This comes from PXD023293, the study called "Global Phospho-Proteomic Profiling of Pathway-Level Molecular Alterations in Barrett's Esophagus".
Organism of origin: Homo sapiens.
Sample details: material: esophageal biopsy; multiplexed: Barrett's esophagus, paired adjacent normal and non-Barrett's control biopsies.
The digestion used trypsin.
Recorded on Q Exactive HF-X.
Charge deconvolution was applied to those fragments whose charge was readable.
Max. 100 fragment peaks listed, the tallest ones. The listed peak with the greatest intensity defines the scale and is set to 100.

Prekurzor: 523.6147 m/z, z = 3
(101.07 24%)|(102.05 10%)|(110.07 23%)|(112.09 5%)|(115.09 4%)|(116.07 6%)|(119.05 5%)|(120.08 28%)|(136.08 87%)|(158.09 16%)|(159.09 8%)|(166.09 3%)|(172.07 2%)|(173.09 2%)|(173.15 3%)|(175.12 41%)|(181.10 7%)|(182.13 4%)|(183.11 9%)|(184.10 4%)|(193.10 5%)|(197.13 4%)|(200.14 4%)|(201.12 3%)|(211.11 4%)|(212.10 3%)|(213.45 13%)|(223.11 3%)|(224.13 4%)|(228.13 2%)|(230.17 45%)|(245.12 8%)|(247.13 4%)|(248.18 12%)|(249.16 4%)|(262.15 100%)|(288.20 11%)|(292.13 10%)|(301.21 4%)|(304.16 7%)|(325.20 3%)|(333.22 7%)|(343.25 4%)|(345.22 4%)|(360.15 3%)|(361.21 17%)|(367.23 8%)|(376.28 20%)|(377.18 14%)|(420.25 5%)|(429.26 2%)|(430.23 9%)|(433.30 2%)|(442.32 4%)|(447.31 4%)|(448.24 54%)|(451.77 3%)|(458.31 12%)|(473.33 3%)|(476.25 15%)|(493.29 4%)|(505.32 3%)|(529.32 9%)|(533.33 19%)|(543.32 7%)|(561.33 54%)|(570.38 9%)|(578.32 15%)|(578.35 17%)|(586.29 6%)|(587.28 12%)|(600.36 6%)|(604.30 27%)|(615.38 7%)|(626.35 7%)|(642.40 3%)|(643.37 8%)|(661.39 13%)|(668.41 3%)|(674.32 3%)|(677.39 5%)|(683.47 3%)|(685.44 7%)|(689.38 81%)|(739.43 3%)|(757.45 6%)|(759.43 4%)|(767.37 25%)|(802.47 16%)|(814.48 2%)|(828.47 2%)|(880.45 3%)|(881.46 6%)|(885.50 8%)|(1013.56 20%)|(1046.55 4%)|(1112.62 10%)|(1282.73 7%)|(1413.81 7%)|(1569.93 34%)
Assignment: [TMT6plex]-MSLQLYQVDSR 99%
Modifications: a TMT 6/10/11-plex tag on the N-terminus
Elemental formula: C65[13C]4H114N17[15N]O21S
Monoisotopic mass: 1567.8231 Da
Error: -0.5 ppm
Explained intensity: 61%
Bond coverage: 10 of 10
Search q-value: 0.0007
From protein: 5'-AMP-activated protein kinase catalytic subunit alpha-1 (PRKAA1, Q13131)
Organism: Homo sapiens
Ion assignments: 175.12 is y1 | 262.15 is y2 | 377.18 is y3 | 476.25 is y4 | 604.30 is y5 | 767.37 is y6 | 880.45 is y7 | 361.21 is b1 | 448.24 is b2 | 561.33 is b3 | 689.38 is b4 | 802.47 is b5 | 158.09 is y1-NH3 | 245.12 is y2-NH3 | 360.15 is y3-NH3 | 586.29 is y5-H2O | 587.28 is y5-NH3 | 430.23 is b2-H2O | 543.32 is b3-H2O | 333.22 is a1 | 420.25 is a2 | 533.33 is a3 | 661.39 is a4 | 183.11 is internal-SL-H2O | 200.14 is internal-QV-CO | 201.12 is internal-SL | 228.13 is internal-QV | 292.13 is internal-YQ | 101.07 is immonium Q | 112.09 is immonium R-NH3 | 136.08 is immonium Y | 230.17 is intact tag